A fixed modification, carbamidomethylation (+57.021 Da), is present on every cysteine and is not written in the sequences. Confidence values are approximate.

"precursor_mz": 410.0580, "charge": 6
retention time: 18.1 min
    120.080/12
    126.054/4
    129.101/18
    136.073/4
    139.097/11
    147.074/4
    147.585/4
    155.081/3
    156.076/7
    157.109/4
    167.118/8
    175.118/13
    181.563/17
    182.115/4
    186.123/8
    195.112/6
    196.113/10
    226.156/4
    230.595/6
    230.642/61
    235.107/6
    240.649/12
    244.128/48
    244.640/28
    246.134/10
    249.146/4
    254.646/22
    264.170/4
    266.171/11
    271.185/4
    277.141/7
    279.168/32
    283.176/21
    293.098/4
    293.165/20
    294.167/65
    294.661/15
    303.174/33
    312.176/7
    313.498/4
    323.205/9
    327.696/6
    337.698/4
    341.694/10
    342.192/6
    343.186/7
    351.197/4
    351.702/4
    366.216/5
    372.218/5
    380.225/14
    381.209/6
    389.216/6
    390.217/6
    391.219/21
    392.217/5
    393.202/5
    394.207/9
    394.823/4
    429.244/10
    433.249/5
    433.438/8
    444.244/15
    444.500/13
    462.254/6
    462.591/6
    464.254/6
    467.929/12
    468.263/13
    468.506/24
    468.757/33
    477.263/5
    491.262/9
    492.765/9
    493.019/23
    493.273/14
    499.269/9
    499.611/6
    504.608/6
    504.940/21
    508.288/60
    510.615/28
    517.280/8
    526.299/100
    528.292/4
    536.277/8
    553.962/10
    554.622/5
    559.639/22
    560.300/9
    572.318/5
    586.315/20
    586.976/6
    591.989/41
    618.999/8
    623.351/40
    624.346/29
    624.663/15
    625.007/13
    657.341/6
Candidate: RHPPPPPFQNQQRPPRRGHR (99%)
Mods: none
Formula: C107H167N43O25
Matched intensity: 27%
Source protein: Proline-rich protein 4 (PRR4, Q16378)
Residues: 81-100
Protein's organism: Homo sapiens
Neutral mass: 2454.304 Da
Matched peaks: 120.08 [F immonium], 147.59 [b2++], 157.11 [y1-H2O], 175.12 [y1], 196.11 [b3++], 244.64 [b4++], 266.17 [a2], 277.14 [b2-NH3], 293.17 [b5++], 294.17 [b2], 312.18 [y2], 341.69 [b6++], 381.21 [b7-H2O++], 389.22 [int. PPPP], 390.22 [b7++], 391.22 [b3], 467.93 [y11+++], 468.26 [y11+++ M+1], 510.62 [y12+++], 559.64 [y13+++], 591.99 [y14+++], 624.35 [y15+++]

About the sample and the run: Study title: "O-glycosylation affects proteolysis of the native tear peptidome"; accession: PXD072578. Taxon: Homo sapiens. Endogenous (native) tear fluid peptides were profiled to characterise circulating O-glycopeptides and how O-glycan proximity affects proteolytic cleavage. Tear fluid from two individual donors and one pooled sample was analysed label-free without enzymatic digestion. Recorded for this sample: material: tear fluid; extract: endogenous peptides (10 kDa filtrate). Sample preparation did not include digestion with a protease. MS/MS on Orbitrap Eclipse, fragmentation by HCD.